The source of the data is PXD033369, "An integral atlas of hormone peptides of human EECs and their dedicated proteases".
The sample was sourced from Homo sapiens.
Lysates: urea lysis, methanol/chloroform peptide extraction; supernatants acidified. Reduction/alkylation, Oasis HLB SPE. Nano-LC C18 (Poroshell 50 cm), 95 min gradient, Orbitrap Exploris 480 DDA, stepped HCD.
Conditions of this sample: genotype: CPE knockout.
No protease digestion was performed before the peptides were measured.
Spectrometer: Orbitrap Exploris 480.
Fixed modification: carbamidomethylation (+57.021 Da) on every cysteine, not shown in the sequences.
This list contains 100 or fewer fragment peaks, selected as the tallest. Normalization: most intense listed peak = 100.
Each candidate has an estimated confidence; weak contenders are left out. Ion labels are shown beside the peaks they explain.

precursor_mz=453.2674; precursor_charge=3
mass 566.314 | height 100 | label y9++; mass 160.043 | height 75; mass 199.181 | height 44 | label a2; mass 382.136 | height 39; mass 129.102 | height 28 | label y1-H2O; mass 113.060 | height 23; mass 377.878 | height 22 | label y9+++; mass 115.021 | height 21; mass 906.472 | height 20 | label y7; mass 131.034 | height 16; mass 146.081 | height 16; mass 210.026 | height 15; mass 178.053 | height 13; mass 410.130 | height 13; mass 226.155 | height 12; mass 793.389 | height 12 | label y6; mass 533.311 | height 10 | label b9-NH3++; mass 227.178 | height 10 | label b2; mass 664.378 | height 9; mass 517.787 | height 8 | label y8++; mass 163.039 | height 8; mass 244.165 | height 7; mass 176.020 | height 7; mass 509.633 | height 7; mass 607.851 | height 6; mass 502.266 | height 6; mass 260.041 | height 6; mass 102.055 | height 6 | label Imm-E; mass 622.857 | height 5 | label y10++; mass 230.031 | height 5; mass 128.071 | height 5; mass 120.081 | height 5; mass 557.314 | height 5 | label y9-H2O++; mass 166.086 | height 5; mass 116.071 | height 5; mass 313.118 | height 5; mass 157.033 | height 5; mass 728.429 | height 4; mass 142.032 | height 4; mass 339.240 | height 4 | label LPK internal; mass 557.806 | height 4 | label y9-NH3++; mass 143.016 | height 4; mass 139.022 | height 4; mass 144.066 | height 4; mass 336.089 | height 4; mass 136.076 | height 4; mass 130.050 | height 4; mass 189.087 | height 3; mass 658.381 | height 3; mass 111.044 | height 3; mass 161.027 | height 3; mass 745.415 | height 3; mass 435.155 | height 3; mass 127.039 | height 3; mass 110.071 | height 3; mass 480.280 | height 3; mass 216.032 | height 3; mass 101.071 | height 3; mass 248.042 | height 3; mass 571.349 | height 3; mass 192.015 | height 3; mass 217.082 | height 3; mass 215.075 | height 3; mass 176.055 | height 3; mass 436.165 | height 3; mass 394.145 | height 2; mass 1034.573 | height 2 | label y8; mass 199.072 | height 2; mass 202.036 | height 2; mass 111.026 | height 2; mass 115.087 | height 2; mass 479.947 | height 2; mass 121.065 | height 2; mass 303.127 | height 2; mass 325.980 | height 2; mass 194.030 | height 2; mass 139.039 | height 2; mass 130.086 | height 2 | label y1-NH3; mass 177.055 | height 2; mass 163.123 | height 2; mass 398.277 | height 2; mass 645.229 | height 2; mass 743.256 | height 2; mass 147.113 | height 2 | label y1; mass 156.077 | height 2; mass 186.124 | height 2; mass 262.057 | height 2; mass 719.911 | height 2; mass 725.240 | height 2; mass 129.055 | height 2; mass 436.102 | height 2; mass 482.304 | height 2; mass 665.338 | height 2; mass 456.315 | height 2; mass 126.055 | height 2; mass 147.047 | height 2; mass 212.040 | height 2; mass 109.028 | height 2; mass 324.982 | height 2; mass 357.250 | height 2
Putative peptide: LLPKIETMREK (confidence 99%)
Modified residues: none
Calculated mass: 1356.7799 Da
Intensity explained: 37%
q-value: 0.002